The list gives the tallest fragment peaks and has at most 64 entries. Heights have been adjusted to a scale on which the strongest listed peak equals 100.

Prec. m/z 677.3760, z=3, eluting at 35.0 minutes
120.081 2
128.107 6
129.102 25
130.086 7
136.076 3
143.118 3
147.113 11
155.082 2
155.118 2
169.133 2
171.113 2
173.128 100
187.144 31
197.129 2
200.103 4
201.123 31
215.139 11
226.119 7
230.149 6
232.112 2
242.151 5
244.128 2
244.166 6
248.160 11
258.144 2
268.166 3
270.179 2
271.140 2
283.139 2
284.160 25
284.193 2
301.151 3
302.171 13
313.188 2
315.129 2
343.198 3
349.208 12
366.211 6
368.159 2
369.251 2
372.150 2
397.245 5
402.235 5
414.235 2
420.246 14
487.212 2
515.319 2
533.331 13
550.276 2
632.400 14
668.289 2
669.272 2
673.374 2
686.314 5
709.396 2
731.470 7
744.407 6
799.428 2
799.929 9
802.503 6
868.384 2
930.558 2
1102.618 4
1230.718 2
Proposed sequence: TVTIQAADKD[Carbamidomethyl]QAVVLATTK
Confidence in the match: 85%
Modified residues: carbamidomethylation on D10; Mass error: +0.3 ppm; Share of listed intensity explained: 86%; Source protein: Large ribosomal subunit protein eL28z (RPL28A, O82204); Protein positions: 56-74; Observed mass: 2029.106 Da; Order not fixed by the main ion series: T1-V2, I4-Q5
Fragment matches: 129.102 (y1-H2O+); 130.086 (y1-NH3+); 143.118 (internal AV-CO); 147.113 (y1+); 171.113 (internal AV); 173.128 (a2+); 187.144 (internal TI-CO); 197.129 (internal TI-H2O); 200.103 (internal QA); 201.123 (b2+); 215.139 (internal TI); 230.149 (y2-H2O+); 242.151 (internal IQ); 244.128 (internal DK); 248.160 (y2+); 270.179 (internal AVV); 271.140 (internal QAA); 284.160 (b3-H2O+); 301.151 (internal KD[Carbamidomethyl]); 302.171 (b3+); 313.188 (internal IQA); 343.198 (internal TIQ); 349.208 (y3+); 372.150 (internal D[Carbamidomethyl]QA); 397.245 (b4-H2O+); 402.235 (y4-H2O+); 414.235 (internal TIQA); 420.246 (y4+); 487.212 (internal ADKD[Carbamidomethyl]); 515.319 (y5-H2O+); 533.331 (y5+); 632.400 (y6+); 673.374 (y12++); 731.470 (y7+); 744.407 (y14++); 799.428 (y15-H2O++); 799.929 (y15-NH3++); 802.503 (y8+); 930.558 (y9+); 1102.618 (y10+); 1230.718 (y11+)

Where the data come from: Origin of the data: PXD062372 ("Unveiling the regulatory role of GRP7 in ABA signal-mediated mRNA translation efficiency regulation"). Species of origin: Arabidopsis thaliana. Recorded for this sample: material: seedlings, 3 days old; strain: Col-0; genotype: pACTIN2::FLAG-eL18y transgenic; extract: anti-FLAG immunoprecipitate; method: in-gel digest, nanoLC-MS/MS Q Exactive. Digest: trypsin. Spectra were acquired by HCD fragmentation.